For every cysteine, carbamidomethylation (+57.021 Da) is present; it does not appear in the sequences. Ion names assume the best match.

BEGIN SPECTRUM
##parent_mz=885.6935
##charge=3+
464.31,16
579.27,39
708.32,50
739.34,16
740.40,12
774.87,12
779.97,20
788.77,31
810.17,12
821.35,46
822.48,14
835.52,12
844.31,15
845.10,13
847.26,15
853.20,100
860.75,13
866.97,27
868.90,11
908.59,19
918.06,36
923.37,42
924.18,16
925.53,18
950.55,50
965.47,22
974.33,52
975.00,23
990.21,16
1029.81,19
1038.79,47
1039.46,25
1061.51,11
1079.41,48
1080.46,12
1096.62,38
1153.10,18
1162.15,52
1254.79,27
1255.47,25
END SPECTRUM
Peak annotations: 464.31 is y4, 579.27 is y5, 708.32 is y6, 739.34 is b6, 779.97 is b13-H2O^2, 788.77 is b13^2, 810.17 is b7, 821.35 is y7, 822.48 is y7 iso1, 844.31 is b14-H2O^2, 853.20 is p-H3PO4^3, 866.97 is y14^2, 868.90 is b15-H3PO4^2, 918.06 is b15^2, 923.37 is b8 or y15^2, 925.53 is b16-H3PO4^2, 950.55 is y8, 965.47 is b16-H2O^2, 974.33 is b16^2, 990.21 is b17-H3PO4^2, 1038.79 is b17^2, 1061.51 is y9-H2O, 1079.41 is y9, 1080.46 is y9 iso1, 1096.62 is b18^2, 1153.10 is b19-H2O^2 or y20-H3PO4^2, 1162.15 is b19^2, 1255.47 is b21^2
Sequences that fit:
* DHQETQALDET[Phospho]DLEELEDMGEK	good, 95%
Elemental formula: C104H164N27O50PS
Error: +0.3 ppm
Cleavages seen: 11 of 21
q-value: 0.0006
Order not fixed by the main ion series: D1-Q6, D9-L13, G20-E21

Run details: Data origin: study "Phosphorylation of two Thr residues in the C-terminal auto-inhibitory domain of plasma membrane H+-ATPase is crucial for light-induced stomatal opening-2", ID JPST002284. Source organism: Arabidopsis thaliana. Sample conditions: material: guard cell protoplasts; extract: phosphopeptide enrichment (HAMMOC titania). The enzyme used for digestion was trypsin. Spectra from LTQ Orbitrap. The fragment scans are low resolution (about ±0.5 m/z).